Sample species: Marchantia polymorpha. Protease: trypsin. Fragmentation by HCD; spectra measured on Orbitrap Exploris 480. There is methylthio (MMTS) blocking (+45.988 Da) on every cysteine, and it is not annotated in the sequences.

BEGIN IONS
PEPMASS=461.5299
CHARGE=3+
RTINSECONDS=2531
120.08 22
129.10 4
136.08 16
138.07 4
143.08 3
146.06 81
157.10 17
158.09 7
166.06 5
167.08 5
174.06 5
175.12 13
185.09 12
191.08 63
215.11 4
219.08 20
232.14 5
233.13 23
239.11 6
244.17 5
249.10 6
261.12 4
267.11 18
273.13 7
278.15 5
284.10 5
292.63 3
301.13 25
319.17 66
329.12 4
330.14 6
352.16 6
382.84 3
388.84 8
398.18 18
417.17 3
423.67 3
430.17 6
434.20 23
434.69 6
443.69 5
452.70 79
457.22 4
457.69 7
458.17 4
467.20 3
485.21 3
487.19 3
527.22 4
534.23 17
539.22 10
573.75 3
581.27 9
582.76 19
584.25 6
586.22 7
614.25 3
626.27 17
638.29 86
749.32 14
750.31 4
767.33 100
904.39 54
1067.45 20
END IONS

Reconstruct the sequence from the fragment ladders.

The precursor, m/z 461.5299 with charge state 3+, has neutral mass 1381.568 Da.

Stepping through the y ions from the C-terminus, beginning from water plus a proton (19.018):
y1 175.12: +156.10 = R
y2 232.14: +57.02 = G
y3 319.17: +87.03 = S
y4 434.20: +115.03 = D
y5 581.27: +147.07 = F
y6 638.29: +57.02 = G
y7 767.33: +129.04 = E
y8 904.39: +137.06 = H
y9 1067.45: +163.06 = Y
What remains between the final y ion and the whole peptide (MH+)? 315.13 = a gap that fits E + W (order open)

Partial sequence: <gap 315.13>YHEGFDSGR.

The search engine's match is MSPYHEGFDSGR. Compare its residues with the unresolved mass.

315.13 = MSP (calculated 315.125)
Whole peptide: calculated 1381.572 Da, measured 1381.568.

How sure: confident, 99%
Marked peaks: 120.08 = imm F; 136.08 = imm Y; 157.10 = internal SP-CO; 158.09 = y1-NH3; 167.08 = internal SP-H2O; 175.12 = y1; 185.09 = internal SP; 191.08 = a2; 215.11 = y2-NH3; 219.08 = b2; 232.14 = y2; 233.13 = internal PY-CO; 239.11 = internal HE-CO; 249.10 = internal HE-H2O; 261.12 = internal PY; 267.11 = internal HE; 273.13 = internal YH-CO; 301.13 = internal YH; 319.17 = y3; 388.84 = y10+++; 398.18 = internal PYH; 417.17 = y4-NH3; 430.17 = internal YHE; 434.20 = y4; 443.69 = y8-H2O++; 452.70 = y8++; 485.21 = internal SPYH; 487.19 = internal YHEG; 527.22 = internal PYHE; 534.23 = y9++; 573.75 = y10-H2O++; 581.27 = y5; 582.76 = y10++; 584.25 = internal PYHEG; 626.27 = y11++; 638.29 = y6; 749.32 = y7-H2O; 767.33 = y7; 904.39 = y8; 1067.45 = y9